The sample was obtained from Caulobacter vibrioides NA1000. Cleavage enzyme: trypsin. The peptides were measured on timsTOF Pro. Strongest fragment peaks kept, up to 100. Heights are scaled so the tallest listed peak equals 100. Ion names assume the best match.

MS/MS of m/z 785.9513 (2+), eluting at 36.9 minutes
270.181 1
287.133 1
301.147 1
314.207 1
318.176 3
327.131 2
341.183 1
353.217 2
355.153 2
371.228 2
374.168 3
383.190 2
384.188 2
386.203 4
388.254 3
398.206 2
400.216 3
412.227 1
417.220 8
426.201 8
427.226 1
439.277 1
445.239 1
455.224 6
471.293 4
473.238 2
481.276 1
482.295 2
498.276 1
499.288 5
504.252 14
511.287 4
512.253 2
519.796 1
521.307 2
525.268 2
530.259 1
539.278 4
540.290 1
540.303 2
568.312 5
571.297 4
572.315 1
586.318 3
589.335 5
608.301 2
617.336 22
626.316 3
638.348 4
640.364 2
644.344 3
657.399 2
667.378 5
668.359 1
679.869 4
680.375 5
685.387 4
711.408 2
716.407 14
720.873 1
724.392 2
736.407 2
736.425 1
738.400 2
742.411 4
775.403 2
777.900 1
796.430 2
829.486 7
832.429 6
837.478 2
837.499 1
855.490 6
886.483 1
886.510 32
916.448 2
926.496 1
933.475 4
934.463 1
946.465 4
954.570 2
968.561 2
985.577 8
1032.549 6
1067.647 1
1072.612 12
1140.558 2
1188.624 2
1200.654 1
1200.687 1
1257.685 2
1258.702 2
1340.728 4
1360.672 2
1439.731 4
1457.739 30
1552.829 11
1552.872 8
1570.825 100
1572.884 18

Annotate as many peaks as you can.
270.181 = int VGL, 287.133 = int TGQ, 314.207 = b3, 353.217 = b4-18, 371.228 = b4, 374.168 = int TGQS, 400.216 = int LTGQ, 417.220 = y5, 471.293 = a5, 481.276 = b5-18, 499.288 = b5, 504.252 = y6, 568.312 = b6-18, 586.318 = b6, 617.336 = y7, 667.378 = b7-18, 668.359 = b7-17, 679.869 = y15^2+, 680.375 = y15^2+ isotope, 685.387 = b7, 716.407 = y8, 724.392 = b8-18, 736.407 = y16^2+, 742.411 = b8, 829.486 = y9, 837.478 = b9-18, 855.490 = b9, 886.510 = y10, 954.570 = b10, 968.561 = y11-17, 985.577 = y11, 1067.647 = b11, 1072.612 = y12, 1200.654 = y13, 1257.685 = y14, 1340.728 = y15-18

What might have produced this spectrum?
VLTGQSVGLVLSGGGAR
Chance of being right: 0.99
Likely also present: IPGDGVVTGWGTINGK/2 at m/z 785.91, with 318.176 = y3, 383.190 = b4, 539.278 = b6, 638.348 = b7, 832.429 = y8, 933.475 = y9, 1032.549 = y10, 1457.739 = y15